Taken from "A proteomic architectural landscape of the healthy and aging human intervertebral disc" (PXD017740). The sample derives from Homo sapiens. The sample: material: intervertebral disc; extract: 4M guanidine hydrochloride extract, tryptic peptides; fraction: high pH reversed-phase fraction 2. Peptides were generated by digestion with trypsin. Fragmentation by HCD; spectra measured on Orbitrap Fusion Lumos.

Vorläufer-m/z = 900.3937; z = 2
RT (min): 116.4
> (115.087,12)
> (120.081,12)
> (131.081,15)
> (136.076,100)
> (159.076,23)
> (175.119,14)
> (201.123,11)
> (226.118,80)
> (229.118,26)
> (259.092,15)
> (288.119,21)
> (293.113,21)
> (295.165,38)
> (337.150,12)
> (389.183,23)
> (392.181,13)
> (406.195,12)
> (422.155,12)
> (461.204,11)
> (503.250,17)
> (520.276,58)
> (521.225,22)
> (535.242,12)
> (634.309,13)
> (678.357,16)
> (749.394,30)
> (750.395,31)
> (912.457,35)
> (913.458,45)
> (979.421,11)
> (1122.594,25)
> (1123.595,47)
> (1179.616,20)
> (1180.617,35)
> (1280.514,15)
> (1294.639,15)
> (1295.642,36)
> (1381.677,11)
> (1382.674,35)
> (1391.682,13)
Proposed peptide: VEYELSEEGDEPQYL
Reliability: 0.99
Mods: none; Precursor mass error: -3.1 ppm; Share of listed intensity explained: 38%; Bonds covered: 7 of 14; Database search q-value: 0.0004; Species: Homo sapiens; Neutral mass: 1798.773 Da; Termini: one end was not made by the enzyme
Fragment assignments:
- imm. Y, 136.076
- y4, 520.276
- y2, 295.165
- b2, 229.118
- int. PQY, 389.183
- b4, 521.225
- y4-NH3, 503.250
- b11, 1280.514
- b3, 392.181
- b5, 634.309
- int. EYEL, 535.242
- int. EYE, 422.155
- y3-NH3, 406.195
- a2, 201.123
- b8, 979.421